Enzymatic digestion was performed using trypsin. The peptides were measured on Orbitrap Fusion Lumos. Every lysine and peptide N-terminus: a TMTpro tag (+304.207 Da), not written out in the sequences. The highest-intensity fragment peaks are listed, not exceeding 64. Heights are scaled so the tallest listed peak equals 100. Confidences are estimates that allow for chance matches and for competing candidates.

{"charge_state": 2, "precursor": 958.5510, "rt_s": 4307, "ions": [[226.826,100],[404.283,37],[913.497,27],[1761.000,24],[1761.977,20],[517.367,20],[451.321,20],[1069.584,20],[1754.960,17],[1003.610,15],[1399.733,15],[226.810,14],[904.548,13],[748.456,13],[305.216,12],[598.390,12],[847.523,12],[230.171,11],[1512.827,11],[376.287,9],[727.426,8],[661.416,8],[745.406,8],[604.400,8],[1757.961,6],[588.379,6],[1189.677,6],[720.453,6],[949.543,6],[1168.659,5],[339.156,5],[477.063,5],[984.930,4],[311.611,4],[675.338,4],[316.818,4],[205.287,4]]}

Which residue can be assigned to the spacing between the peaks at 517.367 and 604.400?
Peak-to-peak difference 87.033; matches serine (S), residue mass 87.032.

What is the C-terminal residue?
K (lysine).

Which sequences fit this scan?
VISGSVGVGEEFK
Conf.: 99%
Close rivals: none in contention

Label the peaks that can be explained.
451.321	y(1)
598.390	y(2)
727.426	y(3)
913.497	y(5)
1069.584	y(7)
1168.659	y(8)
1399.733	y(11)
1512.827	y(12)
404.283	b(1)
517.367	b(2)
604.400	b(3)
661.416	b(4)
748.456	b(5)
847.523	b(6)
904.548	b(7)
1003.610	b(8)
1189.677	b(10)
376.287	a(1)
949.543	prec-H2O²⁺
305.216	whole tag

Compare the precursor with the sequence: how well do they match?
Theoretical m/z = 958.5529, thus error = -1.9 ppm.